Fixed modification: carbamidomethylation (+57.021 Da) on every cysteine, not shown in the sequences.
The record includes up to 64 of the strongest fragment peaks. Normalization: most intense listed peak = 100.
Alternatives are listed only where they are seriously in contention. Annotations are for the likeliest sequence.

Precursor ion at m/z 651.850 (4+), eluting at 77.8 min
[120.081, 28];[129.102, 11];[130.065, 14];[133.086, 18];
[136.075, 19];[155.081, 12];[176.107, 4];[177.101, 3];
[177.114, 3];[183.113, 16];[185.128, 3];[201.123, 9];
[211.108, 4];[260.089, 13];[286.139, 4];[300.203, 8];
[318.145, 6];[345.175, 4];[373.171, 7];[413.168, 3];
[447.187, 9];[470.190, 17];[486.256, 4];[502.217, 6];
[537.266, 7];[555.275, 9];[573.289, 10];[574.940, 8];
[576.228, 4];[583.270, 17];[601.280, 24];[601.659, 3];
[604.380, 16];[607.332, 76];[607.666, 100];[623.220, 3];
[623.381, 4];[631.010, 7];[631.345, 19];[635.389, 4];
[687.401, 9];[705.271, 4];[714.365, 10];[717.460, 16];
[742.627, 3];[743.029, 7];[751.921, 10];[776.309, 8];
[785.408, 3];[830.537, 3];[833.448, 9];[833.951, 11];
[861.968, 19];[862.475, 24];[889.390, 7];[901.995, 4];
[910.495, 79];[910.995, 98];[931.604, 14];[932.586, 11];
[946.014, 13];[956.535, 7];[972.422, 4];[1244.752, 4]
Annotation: y5 (604.380); y6 (717.460); y7 (830.537); y8 (931.604); y11 (1244.752); y12^2 (687.401); y13^2 (751.921); y14^2 (833.448); y15^2 (861.968); y16^2 (910.495); y16^3 (607.332); y17^2 (946.014); y17^3 (631.010); b6 (601.280); b7 (714.365); b8 (785.408); y16-NH3^2 (901.995); b2-H2O (211.108); b4-H2O (413.168); b5-H2O (470.190); b6-H2O (583.270); a2 (201.123); a6 (573.289); PG internal (155.081); IA internal (185.128); SDG internal (260.089); DGI internal (286.139); PGY internal (318.145); SDGI internal (373.171); PGYE internal (447.187); PGYEE internal (576.228); PGYEEE internal (705.271); Y immonium (136.075); y16^3 iso1 (607.666); y14^2 iso1 (833.951); y15^2 iso1 (862.475); y16^2 iso1 (910.995)
Top candidate: EVSDGIIAPGYEEEALTILSKKKN
How sure: confident
Modified residues: none
Monoisotopic mass: 2603.3694 Da
Matched intensity: 76%
Protein match: Bifunctional purine biosynthesis protein ATIC (ATIC, P31939)
Position in protein: 336-359

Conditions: Organism: Homo sapiens. Sample conditions: strain: Jurkat; extract: K-GG peptide immunoprecipitation; method: SILAC triple labelling (light/medium/heavy), basic reversed-phase fractionation; fraction: basic reversed-phase fraction 2. Note that fragmentation was by HCD.